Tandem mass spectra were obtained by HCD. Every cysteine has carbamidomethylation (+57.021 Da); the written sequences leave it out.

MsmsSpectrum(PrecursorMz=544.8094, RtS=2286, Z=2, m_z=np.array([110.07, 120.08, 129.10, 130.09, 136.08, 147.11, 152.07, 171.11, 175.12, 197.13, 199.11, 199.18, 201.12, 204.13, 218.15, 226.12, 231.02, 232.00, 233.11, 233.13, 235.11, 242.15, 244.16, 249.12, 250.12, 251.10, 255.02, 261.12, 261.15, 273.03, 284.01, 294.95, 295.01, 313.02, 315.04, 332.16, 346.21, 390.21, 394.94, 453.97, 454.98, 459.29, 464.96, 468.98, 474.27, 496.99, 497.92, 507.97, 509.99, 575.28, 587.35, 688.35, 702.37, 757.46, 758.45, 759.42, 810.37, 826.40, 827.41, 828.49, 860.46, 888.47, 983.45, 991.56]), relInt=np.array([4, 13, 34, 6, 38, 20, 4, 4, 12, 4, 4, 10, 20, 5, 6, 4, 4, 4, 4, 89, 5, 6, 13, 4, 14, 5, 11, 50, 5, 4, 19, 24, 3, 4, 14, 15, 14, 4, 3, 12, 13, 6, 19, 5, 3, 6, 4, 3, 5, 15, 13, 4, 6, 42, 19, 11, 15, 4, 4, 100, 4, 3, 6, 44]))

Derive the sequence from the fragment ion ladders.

The precursor ion at m/z 544.8094 carries charge 2+, so its neutral mass is 1087.604 Da.

Series: y; read from: C-terminus; start: water plus a proton (19.018):
y1 147.11: +128.09 = K
y2 218.15: +71.04 = A
y(n) 346.21: +128.06 = possibly Q, or A + G
y(n) 459.29: +113.08 = L/I
y(n) 587.35: +128.06 = Q
y(n) 757.46: +170.11 = possibly A + V, or G + L/I
y(n) 828.49: +71.03 = A
y(n) 991.56: +163.07 = Y
Gap from the last y ion to MH+: 97.05 = P

We read the b series from the N-terminus, starting from a proton (1.007):
b2 261.12: +260.11 = possibly L/I + M(+15.99), or P + Y
b3 332.16: +71.04 = A

What the steps support is PYA<gap 170.11>QL<gap 128.06>AK; they leave the rest open. Leu and Ile weigh the same, so both are written L.

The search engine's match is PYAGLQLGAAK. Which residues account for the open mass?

170.11 = GL (calculated 170.106)
128.06 = GA (calculated 128.059)
Total: 1087.603 Da calculated, 1087.604 Da from the precursor.

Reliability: secure
Marked peaks: 129.10 -> y1-H2O, 130.09 -> y1-NH3, 136.08 -> imm(Y), 147.11 -> y1, 171.11 -> internal GL, 201.12 -> y2-NH3, 218.15 -> y2, 233.13 -> a2, 235.11 -> internal YA, 242.15 -> internal LQ, 261.12 -> b2, 332.16 -> b3, 346.21 -> y4, 459.29 -> y5, 587.35 -> y6, 757.46 -> y8, 828.49 -> y9, 991.56 -> y10